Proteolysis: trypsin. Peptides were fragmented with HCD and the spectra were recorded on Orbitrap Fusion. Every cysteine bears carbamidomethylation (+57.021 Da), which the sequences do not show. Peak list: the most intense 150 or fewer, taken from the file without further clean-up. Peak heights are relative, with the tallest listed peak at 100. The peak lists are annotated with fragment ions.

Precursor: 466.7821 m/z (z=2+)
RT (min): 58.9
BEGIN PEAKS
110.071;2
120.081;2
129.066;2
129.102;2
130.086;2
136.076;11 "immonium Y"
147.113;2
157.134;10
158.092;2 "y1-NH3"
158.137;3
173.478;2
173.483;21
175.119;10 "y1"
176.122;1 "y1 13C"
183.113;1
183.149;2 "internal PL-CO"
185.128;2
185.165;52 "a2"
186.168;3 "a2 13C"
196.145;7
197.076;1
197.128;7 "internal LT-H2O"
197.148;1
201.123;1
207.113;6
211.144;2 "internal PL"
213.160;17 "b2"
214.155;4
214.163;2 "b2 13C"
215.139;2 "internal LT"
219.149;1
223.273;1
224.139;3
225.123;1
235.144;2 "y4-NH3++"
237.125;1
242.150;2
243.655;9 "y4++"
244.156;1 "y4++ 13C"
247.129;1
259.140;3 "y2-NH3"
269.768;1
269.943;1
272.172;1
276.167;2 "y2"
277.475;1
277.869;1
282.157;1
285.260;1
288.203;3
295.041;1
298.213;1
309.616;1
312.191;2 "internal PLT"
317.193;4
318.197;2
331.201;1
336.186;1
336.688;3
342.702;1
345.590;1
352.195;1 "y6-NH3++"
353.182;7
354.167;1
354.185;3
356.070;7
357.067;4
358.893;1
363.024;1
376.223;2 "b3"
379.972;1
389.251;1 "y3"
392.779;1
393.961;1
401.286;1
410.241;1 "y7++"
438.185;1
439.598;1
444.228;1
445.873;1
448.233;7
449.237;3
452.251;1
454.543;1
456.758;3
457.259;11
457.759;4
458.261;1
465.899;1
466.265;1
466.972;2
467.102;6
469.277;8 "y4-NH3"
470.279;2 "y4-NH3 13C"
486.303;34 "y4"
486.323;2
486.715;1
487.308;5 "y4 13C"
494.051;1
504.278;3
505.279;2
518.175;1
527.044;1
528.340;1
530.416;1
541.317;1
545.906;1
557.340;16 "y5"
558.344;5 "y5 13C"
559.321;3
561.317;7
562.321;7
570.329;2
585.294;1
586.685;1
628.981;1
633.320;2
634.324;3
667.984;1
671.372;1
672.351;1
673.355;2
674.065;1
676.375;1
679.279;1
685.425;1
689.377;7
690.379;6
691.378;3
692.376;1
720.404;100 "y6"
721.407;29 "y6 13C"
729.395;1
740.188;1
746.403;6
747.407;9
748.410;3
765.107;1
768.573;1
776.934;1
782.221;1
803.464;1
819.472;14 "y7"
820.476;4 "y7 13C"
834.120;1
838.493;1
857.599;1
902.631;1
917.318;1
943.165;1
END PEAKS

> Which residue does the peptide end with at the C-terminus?
The residue is arginine (R).

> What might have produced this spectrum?
1. IVYAPLTR	99%

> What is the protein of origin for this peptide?
NADH:flavin oxidoreductase/NADH oxidase N-terminal domain-containing protein (CHLRE_03g209393v5, A0A2K3DZU3), residues 103 to 110 (other genes whose proteins hold it: 1).